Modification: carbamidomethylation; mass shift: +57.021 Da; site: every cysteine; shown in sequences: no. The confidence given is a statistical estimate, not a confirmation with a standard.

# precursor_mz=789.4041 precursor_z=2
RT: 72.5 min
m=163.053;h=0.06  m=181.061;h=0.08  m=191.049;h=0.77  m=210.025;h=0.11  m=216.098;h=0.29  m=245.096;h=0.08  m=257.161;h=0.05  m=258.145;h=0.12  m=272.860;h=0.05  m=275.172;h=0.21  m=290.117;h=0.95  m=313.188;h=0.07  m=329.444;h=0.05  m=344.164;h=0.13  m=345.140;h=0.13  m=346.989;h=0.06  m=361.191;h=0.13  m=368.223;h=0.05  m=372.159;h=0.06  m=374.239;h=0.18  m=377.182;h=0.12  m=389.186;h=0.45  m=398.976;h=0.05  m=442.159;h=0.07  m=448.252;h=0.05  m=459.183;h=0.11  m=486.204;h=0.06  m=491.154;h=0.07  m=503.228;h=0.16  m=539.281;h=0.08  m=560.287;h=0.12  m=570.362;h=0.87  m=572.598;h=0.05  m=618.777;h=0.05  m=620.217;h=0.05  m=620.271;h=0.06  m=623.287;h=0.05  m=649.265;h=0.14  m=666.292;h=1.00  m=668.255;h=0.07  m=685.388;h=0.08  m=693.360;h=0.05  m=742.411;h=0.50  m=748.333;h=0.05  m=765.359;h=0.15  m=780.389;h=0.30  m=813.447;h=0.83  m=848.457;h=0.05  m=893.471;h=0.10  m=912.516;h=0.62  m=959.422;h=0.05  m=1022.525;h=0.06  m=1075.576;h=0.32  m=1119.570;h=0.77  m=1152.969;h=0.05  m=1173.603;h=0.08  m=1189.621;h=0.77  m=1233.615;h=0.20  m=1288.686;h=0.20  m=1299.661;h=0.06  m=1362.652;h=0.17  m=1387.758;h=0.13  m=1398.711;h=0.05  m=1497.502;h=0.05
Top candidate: [Carbamyl]-M[Oxidation]VVNYVAGDPVVQK
Confidence in the match: 90%
PTMs: carbamylation on the N-terminus and oxidation on M1
Molecular formula: C69H112N18O22S
Monoisotopic mass: 1576.7919 Da
Precursor mass error: +1.1 ppm
Bonds covered: 11 of 13
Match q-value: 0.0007
Protein match: Ni/Fe hydrogenase large subunit (hupL, A0A916KLL3)
Position in protein: 355-368
Species: Dehalococcoides mccartyi
Observed mass: 1576.794 Da
Fragment annotation: a1 = 163.053; b1 = 191.049; y2-H2O = 257.161; y2-NH3 = 258.145; y2 = 275.172; b2 = 290.117; int(VVN) = 313.188; a3 = 361.191; y3 = 374.239; int(VNY) = 377.182; b3 = 389.186; y9-NH3++ = 448.252; b4-NH3 = 486.204; b4 = 503.228; y5 = 570.362; b5-NH3 = 649.265; b5 = 666.292; y6 = 685.388; y7 = 742.411; b6-NH3 = 748.333; b6 = 765.359; y8 = 813.447; y9 = 912.516; y10 = 1075.576; y11 = 1189.621; y12 = 1288.686; y13 = 1387.758

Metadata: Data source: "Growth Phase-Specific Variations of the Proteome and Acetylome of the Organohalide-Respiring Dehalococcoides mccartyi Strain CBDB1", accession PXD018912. The sample comes from Dehalococcoides mccartyi CBDB1. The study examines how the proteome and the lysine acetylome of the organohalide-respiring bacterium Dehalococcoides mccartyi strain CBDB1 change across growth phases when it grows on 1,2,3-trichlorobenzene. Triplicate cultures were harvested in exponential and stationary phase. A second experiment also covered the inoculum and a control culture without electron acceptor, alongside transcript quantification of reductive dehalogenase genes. Experimental condition: strain: CBDB1; material: cells; medium: carbonate-buffered synthetic medium with acetate, hydrogen and 1,2,3-trichlorobenzene. Digestion was done with trypsin.